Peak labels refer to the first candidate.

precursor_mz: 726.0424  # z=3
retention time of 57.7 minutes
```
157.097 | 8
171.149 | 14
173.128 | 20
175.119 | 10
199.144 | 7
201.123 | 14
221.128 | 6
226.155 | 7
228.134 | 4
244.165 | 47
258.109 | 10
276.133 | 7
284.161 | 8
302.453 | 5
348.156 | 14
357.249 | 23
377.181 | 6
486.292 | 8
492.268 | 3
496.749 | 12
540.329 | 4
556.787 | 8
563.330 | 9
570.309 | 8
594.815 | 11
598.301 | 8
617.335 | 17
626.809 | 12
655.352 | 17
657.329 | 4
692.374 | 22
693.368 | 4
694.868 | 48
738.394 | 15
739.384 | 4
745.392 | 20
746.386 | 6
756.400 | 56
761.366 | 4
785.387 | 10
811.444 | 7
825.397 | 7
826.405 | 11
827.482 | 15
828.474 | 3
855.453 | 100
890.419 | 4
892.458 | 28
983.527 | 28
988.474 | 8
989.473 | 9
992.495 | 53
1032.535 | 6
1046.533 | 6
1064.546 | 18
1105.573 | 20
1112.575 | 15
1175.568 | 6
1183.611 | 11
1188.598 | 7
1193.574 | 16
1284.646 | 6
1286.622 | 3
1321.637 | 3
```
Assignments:
y2	244.165
y3	357.249
y4	486.292
y5	617.335
y6	745.392
y7	892.458
y9	1064.546
y10	1193.574
y11	1321.637
b2	199.144
b5	540.329
b6	655.352
b7	756.400
b9	983.527
b9++	492.268
b10	1112.575
b10++	556.787
b11	1183.611
b12	1284.646
y2-H2O	226.155
y9-H2O	1046.533
y10-H2O	1175.568
b7-H2O	738.394
a2	171.149
internal TV-CO	173.128
internal TV	201.123
internal VQ	228.134
internal QE	258.109
internal FQ	276.133
internal TFQ	377.181
Possible peptides:
* VVNRAN(deam)TVQEATFQMELPK [probable, 85%]
* VVN(deam)RANTVQEATFQMELPK [unlikely, 15%]
The peaks do not settle the modification site.
Chemical formula: C94H154N26O31S
Explained intensity: 49%
Bonds covered: 14 of 18
From protein: Inter-alpha-trypsin inhibitor heavy chain H4 (ITIH4, Q14624)
Residues: 57-75
Protein's organism: Homo sapiens
Measured neutral mass: 2175.105 Da
Residues whose order the peaks leave open: N3-A5, P18-K19

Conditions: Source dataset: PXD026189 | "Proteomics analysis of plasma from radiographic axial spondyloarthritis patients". The biological source of the sample is Homo sapiens. Experimental condition: material: depleted plasma; treatment: adalimumab; clinical group: axial spondyloarthritis, non-responder. Digestion was done with trypsin. Instrument | Q Exactive HF.